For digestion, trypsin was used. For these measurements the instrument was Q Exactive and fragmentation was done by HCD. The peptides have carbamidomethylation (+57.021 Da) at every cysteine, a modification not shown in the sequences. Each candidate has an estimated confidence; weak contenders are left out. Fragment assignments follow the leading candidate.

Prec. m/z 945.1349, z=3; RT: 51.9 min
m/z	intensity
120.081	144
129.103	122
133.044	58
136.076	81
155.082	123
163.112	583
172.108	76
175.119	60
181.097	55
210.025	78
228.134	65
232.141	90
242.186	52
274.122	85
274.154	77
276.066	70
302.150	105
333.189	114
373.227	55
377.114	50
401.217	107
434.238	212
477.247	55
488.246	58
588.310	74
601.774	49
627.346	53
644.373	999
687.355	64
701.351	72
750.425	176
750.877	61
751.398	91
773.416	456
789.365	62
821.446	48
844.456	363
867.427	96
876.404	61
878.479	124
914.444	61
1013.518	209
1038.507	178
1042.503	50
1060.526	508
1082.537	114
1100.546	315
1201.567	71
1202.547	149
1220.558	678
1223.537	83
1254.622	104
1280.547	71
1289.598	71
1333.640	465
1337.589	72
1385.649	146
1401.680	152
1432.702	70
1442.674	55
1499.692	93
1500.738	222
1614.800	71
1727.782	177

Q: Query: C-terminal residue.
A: R, arginine.

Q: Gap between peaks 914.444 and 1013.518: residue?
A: It works out to 99.074, which fits valine (V) (residue mass 99.068).

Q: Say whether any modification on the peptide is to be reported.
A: Nope.

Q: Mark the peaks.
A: 644.373 (y6), 1220.558 (y11), 1060.526 (y10), 1333.640 (y12), 773.416 (y7), 844.456 (y8), 1100.546 (b10), 1500.738 (b14), 434.238 (y4), 1013.518 (b9), 1401.680 (b13), 1202.547 (y11-H2O), 120.081 (imm. F), 155.082 (internal PG), 333.189 (y3), 1082.537 (b10-H2O), 401.217 (internal PGFV), 302.150 (internal PGF), 1254.622 (b12), 867.427 (y16^2+), 232.141 (y2), 274.122 (internal LC), 701.351 (b13^2+), 1432.702 (y13), 276.066 (internal CD), 750.877 (b14^2+), 914.444 (b8), 175.119 (y1), 133.044 (imm. C(cam)), 627.346 (y6-NH3), 242.186 (b2), 377.114 (internal CDT), 1042.503 (y10-H2O), 601.774 (y11-H2O^2+)

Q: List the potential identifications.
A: LKGIEEEDVSPGFVLCDTAEPITTGR
Confidence: almost certain, 99%

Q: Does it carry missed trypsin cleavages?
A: Missed cleavage count: 1; located after K2.

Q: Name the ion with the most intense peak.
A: m/z 644.373 is y6: the last 6 residues (PITTGR), charge 1+.